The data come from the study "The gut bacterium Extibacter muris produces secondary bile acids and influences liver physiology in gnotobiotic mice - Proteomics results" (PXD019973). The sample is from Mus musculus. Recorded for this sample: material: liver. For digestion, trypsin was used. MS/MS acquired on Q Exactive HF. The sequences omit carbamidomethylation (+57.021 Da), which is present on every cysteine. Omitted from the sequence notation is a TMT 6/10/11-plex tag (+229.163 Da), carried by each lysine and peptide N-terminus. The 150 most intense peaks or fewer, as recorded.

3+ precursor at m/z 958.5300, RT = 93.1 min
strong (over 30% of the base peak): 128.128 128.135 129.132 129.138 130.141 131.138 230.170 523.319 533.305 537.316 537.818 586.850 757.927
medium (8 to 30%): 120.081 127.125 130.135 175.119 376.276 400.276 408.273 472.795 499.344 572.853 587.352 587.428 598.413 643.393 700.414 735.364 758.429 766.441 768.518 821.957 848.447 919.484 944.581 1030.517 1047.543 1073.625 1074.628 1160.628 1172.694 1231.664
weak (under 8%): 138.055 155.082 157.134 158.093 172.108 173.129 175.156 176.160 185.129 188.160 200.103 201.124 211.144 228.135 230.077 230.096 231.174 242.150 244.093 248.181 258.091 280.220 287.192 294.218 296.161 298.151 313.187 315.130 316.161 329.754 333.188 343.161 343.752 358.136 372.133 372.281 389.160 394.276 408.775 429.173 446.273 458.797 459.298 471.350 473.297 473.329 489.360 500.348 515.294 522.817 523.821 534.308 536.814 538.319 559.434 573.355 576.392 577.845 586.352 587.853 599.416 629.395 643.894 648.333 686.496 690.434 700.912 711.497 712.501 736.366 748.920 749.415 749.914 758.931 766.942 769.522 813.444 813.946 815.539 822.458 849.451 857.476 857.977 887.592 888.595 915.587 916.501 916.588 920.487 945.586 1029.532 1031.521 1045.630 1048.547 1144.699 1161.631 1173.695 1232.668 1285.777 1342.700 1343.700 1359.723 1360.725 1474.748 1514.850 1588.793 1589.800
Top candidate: KVEEEVINDQALQALSDSLGTR
ID confidence: 99%
PTMs: only the fixed ones | Molecular formula: C117[13C]8H211N31[15N]2O43 | Monoisotopic mass: 2872.5548 Da | Intensity explained: 78% | Bond coverage: 20 of 21 | Protein: Calpastatin (Cast, P51125) | Residues: 360-381 | Organism: Mus musculus | Neutral mass: 2872.568 Da | Order not fixed by the main ion series: G20-T21
Marked peaks: 127.125 -> tag reporter, 128.128 -> tag reporter, 128.135 -> tag reporter, 129.132 -> tag reporter, 129.138 -> tag reporter, 130.135 -> tag reporter, 130.141 -> tag reporter, 131.138 -> tag reporter, 157.134 -> internal AL-CO, 158.093 -> y1-NH3, 172.108 -> internal QA-CO, 173.129 -> internal LS-CO, 175.119 -> y1, 185.129 -> internal AL, 200.103 -> internal QA, 201.124 -> internal LS, 228.135 -> internal IN, 230.077 -> internal ND, 230.170 -> whole tag, 231.174 -> whole tag M+1, 242.150 -> internal LQ, 244.093 -> internal DQ, 294.218 -> b1²⁺, 313.187 -> internal QAL, 315.130 -> internal DQA, 316.161 -> y3-NH3, 333.188 -> y3, 343.161 -> internal IND, 343.752 -> b2²⁺, 358.136 -> internal NDQ, 408.273 -> b3²⁺, 408.775 -> b3²⁺ M+1, 429.173 -> internal NDQA, 446.273 -> y4, 472.795 -> b4²⁺, 473.297 -> b4²⁺ M+1, 515.294 -> y5-H2O, 533.305 -> y5, 534.308 -> y5 M+1, 537.316 -> b5²⁺, 537.818 -> b5²⁺ M+1, 538.319 -> b5²⁺ M+2, 559.434 -> a1, 577.845 -> b6-H2O²⁺, 586.850 -> b6²⁺, 587.352 -> b6²⁺ M+1, 587.428 -> b1, 587.853 -> b6²⁺ M+2, 643.393 -> b7²⁺, 643.894 -> b7²⁺ M+1, 648.333 -> y6, 686.496 -> b2, 700.414 -> b8²⁺, 700.912 -> b8²⁺ M+1, 735.364 -> y7, 736.366 -> y7 M+1, 748.920 -> b9-H2O²⁺, 749.415 -> b9-NH3²⁺, 749.914 -> b9-NH3²⁺ M+1, 757.927 -> b9²⁺, 758.429 -> b9²⁺ M+1, 758.931 -> b9²⁺ M+2, 813.444 -> b10-NH3²⁺, 813.946 -> b10-NH3²⁺ M+1, 815.539 -> b3, 821.957 -> b10²⁺, 822.458 -> b10²⁺ M+1, 848.447 -> y8, 849.451 -> y8 M+1, 857.476 -> b11²⁺, 857.977 -> b11²⁺ M+1, 916.588 -> a4, 919.484 -> y9, 920.487 -> y9 M+1, 944.581 -> b4, 945.586 -> b4 M+1, 1029.532 -> y10-H2O, 1030.517 -> y10-NH3, 1031.521 -> y10-NH3 M+1, 1045.630 -> a5, 1047.543 -> y10, 1048.547 -> y10 M+1, 1073.625 -> b5, 1074.628 -> b5 M+1, 1144.699 -> a6, 1160.628 -> y11, 1161.631 -> y11 M+1, 1172.694 -> b6, 1173.695 -> b6 M+1, 1231.664 -> y12, 1232.668 -> y12 M+1, 1285.777 -> b7, 1342.700 -> y13-NH3, 1343.700 -> y13-NH3 M+1, 1359.723 -> y13, 1360.725 -> y13 M+1, 1474.748 -> y14, 1514.850 -> b9, 1588.793 -> y15, 1589.800 -> y15 M+1